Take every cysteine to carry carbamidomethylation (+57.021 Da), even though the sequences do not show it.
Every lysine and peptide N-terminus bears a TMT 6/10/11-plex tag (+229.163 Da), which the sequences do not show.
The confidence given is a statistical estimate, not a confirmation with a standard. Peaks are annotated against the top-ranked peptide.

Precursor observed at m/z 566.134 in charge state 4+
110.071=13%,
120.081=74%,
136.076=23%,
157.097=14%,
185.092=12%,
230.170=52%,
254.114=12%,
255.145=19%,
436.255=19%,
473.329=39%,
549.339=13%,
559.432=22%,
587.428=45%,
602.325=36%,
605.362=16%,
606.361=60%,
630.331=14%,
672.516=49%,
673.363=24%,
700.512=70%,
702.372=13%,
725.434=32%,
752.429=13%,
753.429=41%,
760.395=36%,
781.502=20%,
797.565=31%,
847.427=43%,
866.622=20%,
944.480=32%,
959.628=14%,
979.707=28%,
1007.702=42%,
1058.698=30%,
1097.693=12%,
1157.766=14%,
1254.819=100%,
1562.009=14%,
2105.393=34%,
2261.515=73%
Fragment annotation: cleaved tag at 230.170, y2 at 473.329, a1 at 559.432, b1 at 587.428, a2 at 672.516, b2 at 700.512, y10 2+ at 781.502, b3 at 797.565, y4 at 959.628, a5 at 979.707, b5 at 1007.702, y5 at 1058.698, y6 at 1157.766, y7 at 1254.819, y10 at 1562.009, parent at 2261.515
Interpretation: KLPPLPVVEKPK
Estimated confidence: 0.99
PTMs: only the fixed ones; Molecular formula: C97[13C]16H193N19[15N]4O23; Share of listed intensity explained: 51%; Cleavages seen: 8 of 11; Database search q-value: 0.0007

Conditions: Sample source (organism): Homo sapiens. Experimental condition: material: esophageal biopsy; multiplexed: Barrett's esophagus, paired adjacent normal and non-Barrett's control biopsies. Peptides were generated by digestion with trypsin. The instrument in this experiment was Q Exactive HF-X. Peaks come from MaxQuant's processed lists, in which most multiply charged fragments are given as 1+.